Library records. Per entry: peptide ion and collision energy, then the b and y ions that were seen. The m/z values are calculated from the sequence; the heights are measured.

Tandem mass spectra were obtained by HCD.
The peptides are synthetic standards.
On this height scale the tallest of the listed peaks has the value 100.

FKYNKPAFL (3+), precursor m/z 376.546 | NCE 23
132.10 100 y1
276.17 36 b2
279.17 14 y2
341.19 3 b5(2+)
350.21 7 y3
425.23 16 b7(2+)
439.23 11 b3
447.26 5 y4
490.78 37 y8(2+)
498.77 48 b8(2+)
553.28 10 b4
575.36 4 y5
681.37 7 b5
849.46 29 b7
852.46 2 y7

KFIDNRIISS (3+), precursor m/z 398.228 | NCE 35
106.05 93 y1
193.08 46 y2
276.17 12 b2
387.72 100 b6(2+)
389.25 7 b3
444.26 42 b7(2+)
500.80 12 b8(2+)
504.28 11 b4
544.32 3 b9(2+)
774.43 6 b6
887.51 6 b7

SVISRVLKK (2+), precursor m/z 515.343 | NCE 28
147.11 64 y1
187.11 37 b2
275.21 24 y2
300.19 4 b3
321.70 1 b6(2+)
365.75 1 y6(2+)
388.29 3 y3
422.29 35 y7(2+)
442.29 2 b8(2+)
471.83 7 y8(2+)
487.36 4 y4
543.32 7 b5
642.39 12 b6
643.46 2 y5
730.49 28 y6
755.48 50 b7
843.58 60 y7
883.57 100 b8

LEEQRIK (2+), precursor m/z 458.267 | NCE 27
147.11 32 y1
260.20 29 y2
328.67 4 b5(2+)
656.34 100 b5
769.42 37 b6

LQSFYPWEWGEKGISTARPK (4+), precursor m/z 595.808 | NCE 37
147.11 38 y1
242.15 56 b2
244.17 25 y2
329.18 17 b3
330.20 6 y6(2+)
400.27 8 y3
415.25 5 y8(2+)
471.30 20 y4
476.25 5 b4
479.30 19 y9(2+)
543.82 5 y10(2+)
572.35 48 y5
581.31 21 y15(3+)
639.31 14 b5
659.38 98 y6
665.37 67 y12(2+)
729.89 50 y13(2+)
736.37 8 b6
772.47 25 y7
822.93 32 y14(2+)
829.49 100 y8
871.45 50 y15(2+)
922.45 5 b7
952.99 10 y16(2+)
957.58 27 y9
1086.63 5 y10
1143.65 29 y11
1329.73 16 y12
1458.77 4 y13

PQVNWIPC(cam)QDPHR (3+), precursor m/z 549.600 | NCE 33
175.12 16 y1
205.12 4 y3(2+)
226.12 23 b2
312.18 3 y2
325.19 25 b3
406.68 4 y6(2+)
409.23 71 y3
439.23 25 b4
455.20 45 y7(2+)
524.26 8 y4
625.31 50 b5
652.32 11 y5
738.39 9 b6
812.35 14 y6
909.40 100 y7

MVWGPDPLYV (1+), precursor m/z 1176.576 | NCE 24
417.20 4 b3
474.22 7 b4
491.29 29 y4
686.30 24 b6
703.37 32 y6
760.39 65 y7
896.43 52 b8
946.47 100 y8
1059.50 61 b9

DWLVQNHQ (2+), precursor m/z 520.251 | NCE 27
147.08 4 y1
263.62 1 y4(2+)
284.14 9 y2
302.11 100 b2
313.16 1 y5(2+)
369.70 7 y6(2+)
398.18 13 y3
415.20 39 b3
462.74 2 y7(2+)
514.27 6 b4
526.24 35 y4
625.31 78 y5
738.39 85 y6
893.43 1 b7

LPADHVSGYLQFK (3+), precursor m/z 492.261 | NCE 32
147.11 19 y1
211.14 4 b2
267.64 4 b5(2+)
268.17 1 y4(2+)
294.18 37 y2
349.70 2 y5(2+)
397.21 2 b4
421.72 1 y7(2+)
422.24 14 y3
470.73 6 b9(2+)
534.27 13 b5
535.32 16 y4
539.79 23 y9(2+)
597.30 14 y10(2+)
632.82 34 y11(2+)
681.35 87 y12(2+)
698.39 9 y5
755.41 33 y6
842.44 100 y7
940.45 18 b9
941.51 27 y8
1078.57 5 y9
1193.59 4 y10
1264.63 2 y11

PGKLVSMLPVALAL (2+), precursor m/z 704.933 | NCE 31
132.10 30 y1
155.08 2 b2
203.14 75 y2
283.18 20 b3
316.22 12 y3
387.26 5 y4
396.26 15 b4
413.75 8 b8(2+)
462.27 22 b9(2+)
495.33 40 b5
511.81 26 b10(2+)
547.33 100 b11(2+)
582.36 12 b6
583.38 32 y6
603.87 26 b12(2+)
639.39 7 b13(2+)
713.40 25 b7
826.49 86 b8
827.51 29 y8
923.54 4 b9
1022.61 23 b10
1093.64 73 b11
1206.73 20 b12